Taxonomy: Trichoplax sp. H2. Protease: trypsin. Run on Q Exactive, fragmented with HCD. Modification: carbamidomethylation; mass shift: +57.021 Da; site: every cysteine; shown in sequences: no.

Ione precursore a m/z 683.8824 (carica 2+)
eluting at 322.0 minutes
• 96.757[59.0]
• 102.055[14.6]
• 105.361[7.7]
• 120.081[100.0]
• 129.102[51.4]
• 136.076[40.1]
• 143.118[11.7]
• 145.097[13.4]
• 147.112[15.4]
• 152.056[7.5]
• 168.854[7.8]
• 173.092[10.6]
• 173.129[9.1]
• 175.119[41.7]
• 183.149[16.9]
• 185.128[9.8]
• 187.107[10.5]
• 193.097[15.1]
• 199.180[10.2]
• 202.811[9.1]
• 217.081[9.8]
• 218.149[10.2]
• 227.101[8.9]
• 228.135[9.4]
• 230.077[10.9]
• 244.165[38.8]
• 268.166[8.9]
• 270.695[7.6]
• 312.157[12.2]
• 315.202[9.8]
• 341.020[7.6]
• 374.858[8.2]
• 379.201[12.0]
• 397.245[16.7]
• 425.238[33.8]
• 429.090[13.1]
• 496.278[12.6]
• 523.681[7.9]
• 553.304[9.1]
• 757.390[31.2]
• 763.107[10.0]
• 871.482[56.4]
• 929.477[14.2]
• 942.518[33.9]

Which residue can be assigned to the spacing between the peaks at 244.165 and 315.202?
The interval measures 71.037 and matches alanine (A), residue mass 71.037.

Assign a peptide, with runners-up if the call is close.
[Gln->pyro-Glu]-QSLLAGVDLTAAPK, very strong, 99%

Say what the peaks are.
- y1, 147.112
- y2, 244.165
- y3, 315.202
- y9, 871.482
- y10, 942.518
- b3, 312.157
- b4, 425.238
- b5, 496.278
- b6, 553.304
- y1-H2O, 129.102
- a4, 397.245
- int. AGV, 228.135